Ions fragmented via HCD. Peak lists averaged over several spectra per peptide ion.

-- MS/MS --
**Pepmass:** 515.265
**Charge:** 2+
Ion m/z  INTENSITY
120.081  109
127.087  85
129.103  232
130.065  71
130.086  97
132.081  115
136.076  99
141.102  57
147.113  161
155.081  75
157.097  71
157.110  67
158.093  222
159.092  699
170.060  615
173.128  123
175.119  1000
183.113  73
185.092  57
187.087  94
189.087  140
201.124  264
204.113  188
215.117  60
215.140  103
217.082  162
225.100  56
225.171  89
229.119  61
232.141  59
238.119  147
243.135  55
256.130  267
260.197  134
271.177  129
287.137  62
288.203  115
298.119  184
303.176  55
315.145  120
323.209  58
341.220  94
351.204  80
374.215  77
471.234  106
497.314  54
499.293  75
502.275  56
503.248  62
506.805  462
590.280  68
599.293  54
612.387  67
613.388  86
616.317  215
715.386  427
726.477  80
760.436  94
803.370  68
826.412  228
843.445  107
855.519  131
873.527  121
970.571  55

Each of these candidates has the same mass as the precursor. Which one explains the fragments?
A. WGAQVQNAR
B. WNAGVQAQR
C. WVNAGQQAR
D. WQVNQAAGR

D (WQVNQAAGR). b and y ion matches: 4 for A, 5 for B, 5 for C and 9 for D.

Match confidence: 0.99
Fragment matches:
* 157.11 = y1-H2O
* 158.09 = y1-NH3
* 159.09 = imm W
* 175.12 = y1
* 215.12 = y2-NH3
* 232.14 = y2
* 298.12 = b2-NH3
* 303.18 = y3
* 315.15 = b2
* 374.22 = y4
* 502.28 = y5
* 599.29 = y6-NH3
* 616.32 = y6
* 715.39 = y7
* 826.41 = y8-NH3
* 843.45 = y8